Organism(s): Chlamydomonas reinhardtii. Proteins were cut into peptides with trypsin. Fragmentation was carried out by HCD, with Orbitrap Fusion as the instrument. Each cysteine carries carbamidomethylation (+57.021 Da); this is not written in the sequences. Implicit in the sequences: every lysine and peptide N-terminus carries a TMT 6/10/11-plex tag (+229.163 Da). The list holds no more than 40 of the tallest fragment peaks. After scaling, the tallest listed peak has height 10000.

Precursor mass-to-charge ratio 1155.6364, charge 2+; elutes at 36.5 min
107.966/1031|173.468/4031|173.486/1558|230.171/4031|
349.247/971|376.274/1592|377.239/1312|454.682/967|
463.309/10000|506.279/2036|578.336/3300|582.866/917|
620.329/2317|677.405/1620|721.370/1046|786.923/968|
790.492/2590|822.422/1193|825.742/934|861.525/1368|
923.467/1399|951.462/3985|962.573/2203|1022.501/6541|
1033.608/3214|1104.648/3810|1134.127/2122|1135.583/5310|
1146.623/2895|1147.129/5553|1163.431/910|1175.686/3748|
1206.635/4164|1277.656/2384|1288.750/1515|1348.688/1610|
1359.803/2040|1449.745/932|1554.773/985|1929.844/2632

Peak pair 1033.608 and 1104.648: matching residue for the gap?
It works out to 71.040, which fits alanine (A) (residue mass 71.037).

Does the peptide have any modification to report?
No.

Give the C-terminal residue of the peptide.
K = lysine.

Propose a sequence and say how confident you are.
FENTTEALAAATALVDSK
Match probability: 0.99

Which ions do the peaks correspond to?
376.274 -> y1; 463.309 -> y2; 578.336 -> y3; 677.405 -> y4; 790.492 -> y5; 861.525 -> y6; 962.573 -> y7; 1033.608 -> y8; 1104.648 -> y9; 1175.686 -> y10; 1359.803 -> y12; 377.239 -> b1; 506.279 -> b2; 620.329 -> b3; 721.370 -> b4; 822.422 -> b5; 951.462 -> b6; 1022.501 -> b7; 1135.583 -> b8; 1206.635 -> b9; 1277.656 -> b10; 1348.688 -> b11; 1449.745 -> b12; 349.247 -> a1; 923.467 -> a6; 1146.623 -> p-H2O++; 1147.129 -> p-NH3++; 230.171 -> whole tag

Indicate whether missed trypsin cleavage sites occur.
No missed sites.

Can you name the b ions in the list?
b1, b2, b3, b4, b5, b6, b7, b8, b9, b10, b11 and b12.

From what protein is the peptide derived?
Nop domain-containing protein (CHLRE_10g441400v5, A0A2K3DAI9), residues 50 to 67.